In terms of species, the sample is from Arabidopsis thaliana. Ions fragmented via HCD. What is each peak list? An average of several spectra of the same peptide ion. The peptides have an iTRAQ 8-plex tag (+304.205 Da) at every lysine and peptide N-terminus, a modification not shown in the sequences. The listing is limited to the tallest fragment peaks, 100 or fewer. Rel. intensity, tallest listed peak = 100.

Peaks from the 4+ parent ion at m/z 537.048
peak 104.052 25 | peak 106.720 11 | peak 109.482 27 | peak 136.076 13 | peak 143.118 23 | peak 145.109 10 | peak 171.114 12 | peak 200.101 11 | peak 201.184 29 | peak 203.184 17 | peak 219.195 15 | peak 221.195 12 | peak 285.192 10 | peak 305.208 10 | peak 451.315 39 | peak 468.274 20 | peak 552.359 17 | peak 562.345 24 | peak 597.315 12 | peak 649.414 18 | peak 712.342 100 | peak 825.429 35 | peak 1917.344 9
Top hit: YEDLMAAGIIDPTK [very strong, 99%]
PTMs: only the fixed ones
Bonds covered: 7 of 13
Order taken from the database: M5-D11
Peak identities: {"712.342": "b3", "451.315": "y1", "825.429": "b4", "104.052": "imm. M", "143.118": "internal GI-CO", "468.274": "b1", "649.414": "y3", "552.359": "y2", "136.076": "imm. Y", "597.315": "b2", "171.114": "internal GI", "200.101": "internal AAG", "305.208": "tag ion"}